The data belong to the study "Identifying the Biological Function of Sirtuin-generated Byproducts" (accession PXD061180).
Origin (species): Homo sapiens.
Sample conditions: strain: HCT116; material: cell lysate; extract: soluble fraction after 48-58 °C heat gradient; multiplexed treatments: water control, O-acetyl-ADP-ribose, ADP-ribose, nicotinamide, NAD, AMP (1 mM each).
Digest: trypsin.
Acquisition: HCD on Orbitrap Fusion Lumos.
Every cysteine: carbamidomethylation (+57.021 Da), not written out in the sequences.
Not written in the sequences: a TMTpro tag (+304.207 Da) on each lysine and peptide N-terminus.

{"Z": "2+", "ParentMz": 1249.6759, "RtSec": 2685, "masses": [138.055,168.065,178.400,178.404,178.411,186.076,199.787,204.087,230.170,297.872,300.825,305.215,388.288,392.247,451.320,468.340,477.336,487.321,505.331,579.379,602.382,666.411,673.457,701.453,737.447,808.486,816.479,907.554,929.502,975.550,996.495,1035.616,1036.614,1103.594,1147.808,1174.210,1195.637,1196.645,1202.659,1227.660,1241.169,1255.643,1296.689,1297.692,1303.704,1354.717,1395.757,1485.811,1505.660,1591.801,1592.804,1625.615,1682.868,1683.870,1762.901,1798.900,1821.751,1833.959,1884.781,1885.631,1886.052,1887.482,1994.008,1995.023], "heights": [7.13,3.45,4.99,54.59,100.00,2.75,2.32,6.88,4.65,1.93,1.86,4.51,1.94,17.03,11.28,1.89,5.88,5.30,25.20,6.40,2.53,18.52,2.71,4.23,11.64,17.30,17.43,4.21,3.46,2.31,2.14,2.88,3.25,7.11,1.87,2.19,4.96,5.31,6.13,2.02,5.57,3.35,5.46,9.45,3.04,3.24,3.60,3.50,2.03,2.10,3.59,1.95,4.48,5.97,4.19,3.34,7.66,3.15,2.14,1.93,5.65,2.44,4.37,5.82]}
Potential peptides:
#1 SLPVDGTEVTCQVAASQK, confident
Modifications: only the fixed ones
Chemical formula: C94[13C]14H182N24[15N]4O36S
Calculated mass: 2497.3343 Da
Precursor mass error: +1.2 ppm
Backbone bonds with an ion: 15 of 17
Protein's organism: Homo sapiens
Order taken from the database: G6-E8
Peak assignments: 505.331 b2, 666.411 y3, 816.479 b5, 808.486 y5, 392.247 b1, 737.447 y4, 451.320 y1, 1103.594 b8, 579.379 y2, 1202.659 b9, 1683.870 y13 M+1, 477.336 a2, 1995.023 y16 M+1, 1241.169 parent-NH3++, 1296.689 y9, 1196.645 y8 M+1, 487.321 b2-H2O, 1195.637 y8, 305.215 intact tag, 1682.868 y13, 1994.008 y16, 701.453 b4, 907.554 y6, 1395.757 y10, 1592.804 b12 M+1, 1036.614 y7 M+1, 1303.704 b10, 1035.616 y7, 673.457 a4, 602.382 b3, 1591.801 b12